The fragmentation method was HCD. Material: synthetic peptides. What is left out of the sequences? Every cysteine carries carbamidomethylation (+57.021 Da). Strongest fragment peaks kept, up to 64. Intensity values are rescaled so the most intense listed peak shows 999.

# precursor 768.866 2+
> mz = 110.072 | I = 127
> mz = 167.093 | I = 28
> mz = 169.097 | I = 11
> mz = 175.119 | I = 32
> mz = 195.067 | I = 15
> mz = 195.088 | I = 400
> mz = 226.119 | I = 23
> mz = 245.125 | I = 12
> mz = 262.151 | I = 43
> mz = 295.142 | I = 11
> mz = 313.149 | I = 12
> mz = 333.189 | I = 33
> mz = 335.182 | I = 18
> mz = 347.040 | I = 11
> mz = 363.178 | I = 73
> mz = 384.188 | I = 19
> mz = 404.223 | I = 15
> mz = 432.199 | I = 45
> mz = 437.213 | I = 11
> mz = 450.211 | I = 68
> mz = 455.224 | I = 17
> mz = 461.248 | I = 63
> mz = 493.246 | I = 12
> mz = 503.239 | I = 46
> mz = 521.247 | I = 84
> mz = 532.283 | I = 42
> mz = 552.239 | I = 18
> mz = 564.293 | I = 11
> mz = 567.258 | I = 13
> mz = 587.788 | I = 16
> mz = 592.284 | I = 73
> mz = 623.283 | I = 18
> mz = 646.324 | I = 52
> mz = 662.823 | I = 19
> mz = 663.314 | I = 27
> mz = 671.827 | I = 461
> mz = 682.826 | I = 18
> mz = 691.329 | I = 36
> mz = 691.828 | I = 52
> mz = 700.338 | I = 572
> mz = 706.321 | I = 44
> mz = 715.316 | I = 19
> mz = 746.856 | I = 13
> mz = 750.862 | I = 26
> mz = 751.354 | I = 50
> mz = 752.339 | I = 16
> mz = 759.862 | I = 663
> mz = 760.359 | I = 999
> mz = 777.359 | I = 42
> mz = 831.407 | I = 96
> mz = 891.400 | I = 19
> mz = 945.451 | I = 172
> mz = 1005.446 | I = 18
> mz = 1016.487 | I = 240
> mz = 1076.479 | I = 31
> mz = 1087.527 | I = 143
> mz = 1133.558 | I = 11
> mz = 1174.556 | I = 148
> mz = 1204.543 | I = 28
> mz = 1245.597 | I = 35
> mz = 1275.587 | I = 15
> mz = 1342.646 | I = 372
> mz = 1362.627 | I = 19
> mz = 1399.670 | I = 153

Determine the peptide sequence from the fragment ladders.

The precursor has m/z 768.866 and charge 2+, which gives a neutral mass of 1535.717 Da.

y series from the C-terminal end, starting value H2O + H+ (19.018):
y1 175.119: +156.101 = R
y2 262.151: +87.032 = S
y3 333.189: +71.038 = A
y4 404.223: +71.034 = A
y5 461.248: +57.025 = G
y6 532.283: +71.035 = A
y7 646.324: +114.041 = N
y8 760.359: +114.035 = N
y9 831.407: +71.048 = A
y10 945.451: +114.044 = N
y11 1016.487: +71.036 = A
y12 1087.527: +71.040 = A
y13 1174.556: +87.029 = S
y14 1245.597: +71.041 = A
y15 1342.646: +97.049 = P
y16 1399.670: +57.024 = G
End of the y ladder to MH+: 137.05 = H

b series (read from the N-terminus; start 1.007, a proton):
b2 195.088: +194.081 = a mass that would fit G + H
b4 363.178: +168.090 = a mass that would fit A + P
b5 450.211: +87.033 = S
b6 521.247: +71.036 = A
b7 592.284: +71.037 = A
b8 706.321: +114.037 = N
b9 777.359: +71.038 = A
b10 891.400: +114.041 = N
b11 1005.446: +114.046 = N
b12 1076.479: +71.033 = A
b 1204.543: +128.064 = a mass that would fit Q, or A + G
b 1275.587: +71.044 = A
b 1362.627: +87.040 = S
From: last b ion; to: whole peptide (MH+ - H2O); difference: 156.09 = R

The peptide assignment is HGPASAANANNAGAASR, for which the calculated mass is 1535.719 Da.

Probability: 0.99
Peak labels: 110.072 [imm(H)]; 167.093 [a2]; 169.097 [int(PA)]; 175.119 [y1]; 195.088 [b2]; 226.119 [int(GPA)]; 245.125 [y2-NH3]; 262.151 [y2]; 313.149 [int(GPAS)]; 333.189 [y3]; 335.182 [a4]; 363.178 [b4]; 404.223 [y4]; 432.199 [b5-H2O]; 450.211 [b5]; 461.248 [y5]; 503.239 [b6-H2O]; 521.247 [b6]; 532.283 [y6]; 564.293 [a7]; 567.258 [b13++]; 587.788 [y13++]; 592.284 [b7]; 646.324 [y7]; 662.823 [y15-H2O++]; 663.314 [y15-NH3++]; 671.827 [y15++]; 691.329 [y16-H2O++]; 691.828 [y16-NH3++]; 700.338 [y16++]; 706.321 [b8]; 759.862 [p-H2O++]; 760.359 [y8]; 777.359 [b9]; 831.407 [y9]; 891.400 [b10]; 945.451 [y10]; 1005.446 [b11]; 1016.487 [y11]; 1076.479 [b12]; 1087.527 [y12]; 1174.556 [y13]; 1204.543 [b14]; 1245.597 [y14]; 1275.587 [b15]; 1342.646 [y15]; 1362.627 [b16]; 1399.670 [y16]